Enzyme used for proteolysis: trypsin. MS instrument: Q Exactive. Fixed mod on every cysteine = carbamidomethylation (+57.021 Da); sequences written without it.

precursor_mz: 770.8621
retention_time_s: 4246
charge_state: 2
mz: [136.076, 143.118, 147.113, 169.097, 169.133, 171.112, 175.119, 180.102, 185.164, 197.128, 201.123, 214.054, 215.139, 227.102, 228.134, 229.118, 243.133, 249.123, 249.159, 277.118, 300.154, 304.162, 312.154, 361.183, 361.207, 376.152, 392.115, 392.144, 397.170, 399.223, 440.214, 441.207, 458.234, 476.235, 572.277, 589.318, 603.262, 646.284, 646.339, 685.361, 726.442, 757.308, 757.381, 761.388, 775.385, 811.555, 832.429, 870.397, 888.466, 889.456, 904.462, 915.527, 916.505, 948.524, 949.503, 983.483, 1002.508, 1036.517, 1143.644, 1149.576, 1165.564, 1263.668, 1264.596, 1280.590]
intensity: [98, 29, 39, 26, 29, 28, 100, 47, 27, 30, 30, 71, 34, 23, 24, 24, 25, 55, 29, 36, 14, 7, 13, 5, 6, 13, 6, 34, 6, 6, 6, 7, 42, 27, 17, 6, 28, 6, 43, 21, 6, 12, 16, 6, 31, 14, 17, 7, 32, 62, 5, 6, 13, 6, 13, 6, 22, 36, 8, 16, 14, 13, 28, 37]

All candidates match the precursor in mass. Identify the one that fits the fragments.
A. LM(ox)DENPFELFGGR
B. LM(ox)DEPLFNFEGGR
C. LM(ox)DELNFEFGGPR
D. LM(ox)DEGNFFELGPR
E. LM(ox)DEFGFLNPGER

E, namely LM(ox)DEFGFLNPGER.

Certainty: near certain
Explained peaks:
175.119 → y1
197.128 → b2-CH4SO
304.162 → y2
312.154 → b3-CH4SO
361.183 → y3
376.152 → b3
392.144 → int(DEF)
441.207 → y4-NH3
458.234 → y4
572.277 → y5
685.361 → y6
832.429 → y7
889.456 → y8
1036.517 → y9
1165.564 → y10
1280.590 → y11